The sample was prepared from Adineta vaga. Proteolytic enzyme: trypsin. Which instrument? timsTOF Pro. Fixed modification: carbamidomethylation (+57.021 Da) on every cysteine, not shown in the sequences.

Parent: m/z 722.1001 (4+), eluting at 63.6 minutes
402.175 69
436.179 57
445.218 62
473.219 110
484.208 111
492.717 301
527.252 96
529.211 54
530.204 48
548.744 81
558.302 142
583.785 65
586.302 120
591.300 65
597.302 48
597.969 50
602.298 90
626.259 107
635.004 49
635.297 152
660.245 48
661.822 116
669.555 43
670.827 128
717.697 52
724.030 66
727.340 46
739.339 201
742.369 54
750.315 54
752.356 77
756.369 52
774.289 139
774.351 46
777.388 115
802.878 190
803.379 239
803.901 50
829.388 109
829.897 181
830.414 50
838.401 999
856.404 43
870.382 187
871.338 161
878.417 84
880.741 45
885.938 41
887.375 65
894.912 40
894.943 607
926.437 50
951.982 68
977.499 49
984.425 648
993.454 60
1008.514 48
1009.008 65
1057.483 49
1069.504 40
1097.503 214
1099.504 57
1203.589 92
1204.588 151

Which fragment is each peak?
ion	m/z
y5	635.30
y6	750.32
y7	878.42
y8	993.45
y10	1203.59
y10 2+	602.30
y11 2+	670.83
y12 2+	752.36
y13 2+	802.88
y14 2+	838.40
y15 2+	894.94
y17 2+	1008.51
b6	739.34
b7	870.38
b8	984.43
b8 2+	492.72
b9	1097.50
y11-H2O 2+	661.82
y14-H2O 2+	829.39
y14-NH3 2+	829.90
y15-H2O 2+	885.94
b8-NH3 2+	484.21
int TYH	402.18
int PHFDE	626.26
y13 2+ M+1	803.38
y17 2+ M+1	1009.01

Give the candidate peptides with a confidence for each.
IPHFDEMNIIATYHPIDKDYGHMK
Est. probability: 99%

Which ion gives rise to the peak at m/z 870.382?
m/z 870.382 is assigned as b7, that is, the first 7 residues (IPHFDEM), charge 1+.

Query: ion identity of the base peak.
Ion: y14 2+. m/z: 838.401. Corresponds to the last 14 residues (ATYHPIDKDYGHMK), charge 2+.